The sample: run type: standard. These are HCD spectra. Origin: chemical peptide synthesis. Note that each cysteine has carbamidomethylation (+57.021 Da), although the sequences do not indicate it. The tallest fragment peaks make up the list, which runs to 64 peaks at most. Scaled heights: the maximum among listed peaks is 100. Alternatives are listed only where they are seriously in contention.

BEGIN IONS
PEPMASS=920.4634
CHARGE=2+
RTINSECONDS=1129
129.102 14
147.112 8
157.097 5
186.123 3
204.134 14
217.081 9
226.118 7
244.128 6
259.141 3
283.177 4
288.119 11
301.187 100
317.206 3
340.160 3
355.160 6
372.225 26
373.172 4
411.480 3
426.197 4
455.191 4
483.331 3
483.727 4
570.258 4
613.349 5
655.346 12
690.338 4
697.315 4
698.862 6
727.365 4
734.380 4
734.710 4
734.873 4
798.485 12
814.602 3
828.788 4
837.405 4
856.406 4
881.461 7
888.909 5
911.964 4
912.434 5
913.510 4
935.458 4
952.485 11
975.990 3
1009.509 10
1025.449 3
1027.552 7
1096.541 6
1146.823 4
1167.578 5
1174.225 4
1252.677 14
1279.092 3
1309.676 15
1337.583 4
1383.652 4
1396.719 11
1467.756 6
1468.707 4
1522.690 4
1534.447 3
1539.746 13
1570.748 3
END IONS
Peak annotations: 301.19 [y3]; 372.23 [y4]; 1309.68 [y13]; 129.10 [a2]; 204.13 [y2]; 1252.68 [y12]; 1539.75 [b16]; 798.49 [y8]; 655.35 [y13 2+]; 1396.72 [y14]; 288.12 [int(SEA)]; 217.08 [int(SE)]; 147.11 [y1]; 226.12 [b3-H2O]; 1027.55 [y10]; 355.16 [b4-H2O]; 698.86 [y14 2+]; 1467.76 [y15]; 244.13 [b3]; 157.10 [b2]; 283.18 [y3-H2O]; 426.20 [b5-H2O]; 373.17 [b4]; 1468.71 [b15]; 455.19 [int(PQND)]; 570.26 [b7-H2O]; 734.38 [y15 2+]; 913.51 [y9]; 340.16 [int(PQN)]; 186.12 [y2-H2O]
Possible identities:
1) GVSEASGPQNDGKQLAPGK (99%)
Modifications: none
Molecular formula: C76H126N24O29
Calculated mass: 1838.9123 Da
Precursor mass error: -0.0 ppm
Matched intensity: 70%
Cleavages seen: 13 of 18
Observed mass: 1838.912 Da